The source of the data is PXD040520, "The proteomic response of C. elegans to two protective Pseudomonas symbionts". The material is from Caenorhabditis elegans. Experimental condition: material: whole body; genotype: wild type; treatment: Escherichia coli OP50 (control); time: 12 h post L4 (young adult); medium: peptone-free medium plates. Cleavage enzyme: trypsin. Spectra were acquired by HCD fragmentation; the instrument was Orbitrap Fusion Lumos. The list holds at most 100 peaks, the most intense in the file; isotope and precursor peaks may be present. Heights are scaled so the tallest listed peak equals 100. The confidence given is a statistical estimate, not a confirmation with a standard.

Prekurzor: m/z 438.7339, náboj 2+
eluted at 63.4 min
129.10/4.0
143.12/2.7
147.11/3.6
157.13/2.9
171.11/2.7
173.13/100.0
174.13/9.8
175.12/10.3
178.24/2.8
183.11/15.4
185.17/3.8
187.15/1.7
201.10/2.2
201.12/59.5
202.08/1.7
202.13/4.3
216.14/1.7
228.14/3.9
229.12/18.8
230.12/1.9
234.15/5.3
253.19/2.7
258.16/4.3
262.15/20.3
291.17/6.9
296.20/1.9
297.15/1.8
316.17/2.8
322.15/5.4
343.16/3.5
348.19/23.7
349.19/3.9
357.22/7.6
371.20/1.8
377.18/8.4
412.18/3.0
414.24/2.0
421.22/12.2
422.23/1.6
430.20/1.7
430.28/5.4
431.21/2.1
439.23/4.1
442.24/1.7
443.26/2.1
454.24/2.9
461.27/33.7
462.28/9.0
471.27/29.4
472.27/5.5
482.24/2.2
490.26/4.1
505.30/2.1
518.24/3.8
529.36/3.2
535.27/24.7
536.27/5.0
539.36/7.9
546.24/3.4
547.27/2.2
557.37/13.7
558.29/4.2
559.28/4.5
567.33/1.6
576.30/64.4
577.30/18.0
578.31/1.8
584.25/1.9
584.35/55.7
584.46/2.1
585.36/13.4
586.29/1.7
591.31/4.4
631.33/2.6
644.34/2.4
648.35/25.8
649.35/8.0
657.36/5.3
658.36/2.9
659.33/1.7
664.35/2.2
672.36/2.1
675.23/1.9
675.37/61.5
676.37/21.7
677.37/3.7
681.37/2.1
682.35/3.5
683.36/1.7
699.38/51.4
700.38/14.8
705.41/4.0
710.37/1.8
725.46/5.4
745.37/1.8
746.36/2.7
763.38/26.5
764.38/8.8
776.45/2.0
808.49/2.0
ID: LDLNVM[Oxidation]R [99%]
PTMs: oxidation on M6
Calculated monoisotopic mass: 875.4535 Da
Precursor mass error: -0.3 ppm
Protein match: DUF148 domain-containing protein (CELE_Y47G6A.15, Q65XX4)
Position in protein: 112-118
Precursor neutral mass: 875.453 Da
Fragment matches:
201.12 → a2+
584.35 → y5-CH4SO+
699.38 → y6-CH4SO+
471.27 → y4-CH4SO+
763.38 → y6+
648.35 → y5+
535.27 → y4+
229.12 → b2+
700.38 → y6-CH4SO+ isotope
585.36 → y5-CH4SO+ isotope
421.22 → y3+
175.12 → y1+
764.38 → y6+ isotope
649.35 → y5+ isotope
357.22 → y3-CH4SO+
472.27 → y4-CH4SO+ isotope
322.15 → y2+
536.27 → y4+ isotope
202.13 → a2+ isotope
258.16 → y2-CH4SO+
518.24 → y4-NH3+
343.16 → internal DLN
316.17 → y5-NH3++
746.36 → y6-NH3+
631.33 → y5-NH3+
230.12 → b2+ isotope
745.37 → y6-H2O+
422.23 → y3+ isotope